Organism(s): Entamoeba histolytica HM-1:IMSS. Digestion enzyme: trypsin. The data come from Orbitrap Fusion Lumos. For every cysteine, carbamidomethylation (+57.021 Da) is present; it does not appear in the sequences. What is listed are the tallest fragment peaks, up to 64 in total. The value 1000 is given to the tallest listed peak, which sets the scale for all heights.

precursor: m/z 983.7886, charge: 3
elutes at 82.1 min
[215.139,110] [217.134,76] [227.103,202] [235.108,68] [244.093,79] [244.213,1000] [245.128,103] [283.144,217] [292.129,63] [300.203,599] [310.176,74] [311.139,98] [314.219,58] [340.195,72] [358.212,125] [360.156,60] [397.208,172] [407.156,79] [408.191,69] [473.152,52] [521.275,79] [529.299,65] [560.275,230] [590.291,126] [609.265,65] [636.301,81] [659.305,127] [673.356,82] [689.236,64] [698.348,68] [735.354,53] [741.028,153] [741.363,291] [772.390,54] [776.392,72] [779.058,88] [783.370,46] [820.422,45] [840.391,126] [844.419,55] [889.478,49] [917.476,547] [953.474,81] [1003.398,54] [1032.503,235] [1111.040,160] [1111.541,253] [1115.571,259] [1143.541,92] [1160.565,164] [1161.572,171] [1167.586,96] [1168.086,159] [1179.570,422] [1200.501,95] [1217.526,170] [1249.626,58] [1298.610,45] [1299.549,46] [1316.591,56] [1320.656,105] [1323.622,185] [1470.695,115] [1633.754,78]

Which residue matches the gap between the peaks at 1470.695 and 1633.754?
With a residue mass of 163.063, tyrosine (Y) matches the gap of 163.059.

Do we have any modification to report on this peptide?
No, there is none to report.

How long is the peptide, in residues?
Peptide length = 24 residues.

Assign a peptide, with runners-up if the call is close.
TISNLNTDDNEVYFYQDPFIYSYK, almost certain

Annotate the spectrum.
917.476: y7 | 1032.503: y8 | 560.275: y4 | 1323.622: y10 | 397.208: y3 | 1161.572: y9 iso1 | 1217.526: b11 | 1160.565: y9 | 358.212: int(PFI) | 1470.695: y11 | 215.139: b2 | 1200.501: b11-NH3 | 1143.541: y9-NH3 | 673.356: y5 | 521.275: int(PFIY) | 407.156: int(YQD) | 1633.754: y12 | 310.176: y2 | 529.299: b5 | 360.156: int(DPF) | 1316.591: b12 | 820.422: y6

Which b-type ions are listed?
b2, b5, b11 and b12.